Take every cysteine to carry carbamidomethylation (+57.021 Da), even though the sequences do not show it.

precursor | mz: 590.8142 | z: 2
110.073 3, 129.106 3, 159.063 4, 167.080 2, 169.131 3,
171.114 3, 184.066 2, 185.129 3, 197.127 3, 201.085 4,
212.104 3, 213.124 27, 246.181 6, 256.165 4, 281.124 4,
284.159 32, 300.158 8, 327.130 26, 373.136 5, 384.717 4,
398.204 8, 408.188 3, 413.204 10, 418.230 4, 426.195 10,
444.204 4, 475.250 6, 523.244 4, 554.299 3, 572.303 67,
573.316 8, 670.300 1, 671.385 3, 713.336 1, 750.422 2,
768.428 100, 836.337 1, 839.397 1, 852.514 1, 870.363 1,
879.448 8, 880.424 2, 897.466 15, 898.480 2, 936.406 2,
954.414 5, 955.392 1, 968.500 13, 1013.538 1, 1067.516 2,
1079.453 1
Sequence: [+42.0106]-AVAEPVPGGDVK
Chance of being right: 0.99
Molecular formula: C52H85N13O18
Calculated mass: 1179.6136 Da
Intensity explained: 80%
Precursor neutral mass: 1179.614 Da
Order taken from the database: A1-V2, P5-V6, G9-D10, V11-K12
Interpreted peaks: 171.114 int VA, 185.129 a2, 197.127 int PV, 201.085 int AE, 212.104 int PGG, 213.124 b2, 246.181 y2, 256.165 a3, 284.159 b3, 327.130 int PGGD, 384.717 y8^2, 413.204 b4, 418.230 y4, 426.195 int PGGDV, 475.250 y5, 554.299 y6-H2O, 572.303 y6, 750.422 y8-H2O, 768.428 y8, 879.448 y9-H2O, 897.466 y9, 968.500 y10

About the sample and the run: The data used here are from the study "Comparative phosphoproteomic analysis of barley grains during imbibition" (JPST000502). The study asks how after-ripening, which reduces grain dormancy, changes phosphosignaling in barley embryos during water imbibition. Freshly harvested and after-ripened half-grains were imbibed for 0, 1, 3 and 10 h, and the phosphoproteomes of the dissected embryos were compared. The sample: organism: Hordeum vulgare; strain: Golden Promise; material: embryo; extract: phosphopeptide enrichment (HAMMOC, titania). The proteins underwent trypsin digestion. Instrument for these spectra: TripleTOF 5600.